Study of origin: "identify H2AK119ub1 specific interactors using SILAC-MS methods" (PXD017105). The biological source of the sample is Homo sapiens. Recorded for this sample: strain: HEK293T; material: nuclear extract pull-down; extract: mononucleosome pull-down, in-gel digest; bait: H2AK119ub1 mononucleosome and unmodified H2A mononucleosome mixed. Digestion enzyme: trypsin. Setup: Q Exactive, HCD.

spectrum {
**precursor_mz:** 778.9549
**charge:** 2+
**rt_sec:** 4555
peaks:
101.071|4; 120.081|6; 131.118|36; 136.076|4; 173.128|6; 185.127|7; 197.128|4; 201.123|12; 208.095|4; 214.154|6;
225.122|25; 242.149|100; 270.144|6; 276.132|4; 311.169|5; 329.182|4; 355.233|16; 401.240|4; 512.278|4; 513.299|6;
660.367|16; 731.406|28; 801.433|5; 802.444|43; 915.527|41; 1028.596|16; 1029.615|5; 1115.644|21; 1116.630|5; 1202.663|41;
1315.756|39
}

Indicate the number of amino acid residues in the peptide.
Length: 14 residues.

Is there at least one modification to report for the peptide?
Yes. Modification(s): a heavy SILAC label on R14.

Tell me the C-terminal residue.
Arginine, written R.

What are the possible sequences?
IQLSSLIAAFQVTR[Label:13C(6)15N(4)]
Est. probability: 99%

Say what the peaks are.
101.071  immonium Q
120.081  immonium F
173.128  internal-LS-CO
185.127  y1
201.123  internal-LS
214.154  a2
225.122  b2-NH3
242.149  b2
276.132  internal-FQ
311.169  internal-QLS-H2O
329.182  internal-QLS
355.233  b3
401.240  internal-LSSL
513.299  y4
660.367  y5
731.406  y6
802.444  y7
915.527  y8
1115.644  y10
1202.663  y11
1315.756  y12